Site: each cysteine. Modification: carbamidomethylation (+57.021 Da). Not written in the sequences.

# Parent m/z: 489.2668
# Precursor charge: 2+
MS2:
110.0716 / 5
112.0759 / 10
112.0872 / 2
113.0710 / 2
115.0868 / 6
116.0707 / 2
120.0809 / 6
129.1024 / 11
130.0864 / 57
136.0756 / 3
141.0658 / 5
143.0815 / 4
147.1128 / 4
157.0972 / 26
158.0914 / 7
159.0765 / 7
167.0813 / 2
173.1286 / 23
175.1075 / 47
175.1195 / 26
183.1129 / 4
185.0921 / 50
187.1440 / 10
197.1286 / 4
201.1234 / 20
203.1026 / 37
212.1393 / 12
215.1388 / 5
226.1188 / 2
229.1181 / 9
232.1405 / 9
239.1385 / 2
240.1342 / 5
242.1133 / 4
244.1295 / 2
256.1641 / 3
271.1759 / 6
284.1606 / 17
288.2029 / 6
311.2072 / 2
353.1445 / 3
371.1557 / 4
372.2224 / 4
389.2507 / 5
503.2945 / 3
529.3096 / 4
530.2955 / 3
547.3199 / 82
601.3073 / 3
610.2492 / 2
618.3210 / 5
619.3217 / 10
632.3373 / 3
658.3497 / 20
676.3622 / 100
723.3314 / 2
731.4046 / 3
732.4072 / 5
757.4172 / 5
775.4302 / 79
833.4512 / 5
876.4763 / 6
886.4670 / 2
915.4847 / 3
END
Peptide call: TTVEGTTLR
Confidence in the match: very high, 99%
Modifications: none; Molecular formula: C40H72N12O16; Monoisotopic mass: 976.5189 Da; Explained intensity: 72%; Bond coverage: 7 of 8; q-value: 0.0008; Neutral mass: 976.519 Da; Residues whose order the peaks leave open: G5-T6
Ions assigned:
R-NH3 immonium	112.0872
internal-GT-H2O	141.0658
y1-NH3	158.0914
internal-GT	159.0765
internal-TV-CO	173.1286
a2	175.1075
y1	175.1195
internal-TV-H2O	183.1129
b2-H2O	185.0921
internal-TL-CO	187.1440
internal-TL-H2O	197.1286
internal-TV	201.1234
b2	203.1026
internal-TL	215.1388
internal-VE	229.1181
y2-NH3	271.1759
b3-H2O	284.1606
y2	288.2029
y3-NH3	372.2224
y3	389.2507
y5-H2O	529.3096
y5-NH3	530.2955
y5	547.3199
y6-H2O	658.3497
y6	676.3622
y7-H2O	757.4172
y7	775.4302
y8	876.4763

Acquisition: Species listed for the study: Spodoptera frugiperda and Trichoplusia ni. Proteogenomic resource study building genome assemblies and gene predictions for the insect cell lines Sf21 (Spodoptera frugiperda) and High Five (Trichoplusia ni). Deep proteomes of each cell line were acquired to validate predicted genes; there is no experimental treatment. Enzymatic digestion was performed using trypsin. Fragment peaks have been charge-reduced to 1+ wherever their charge could be determined.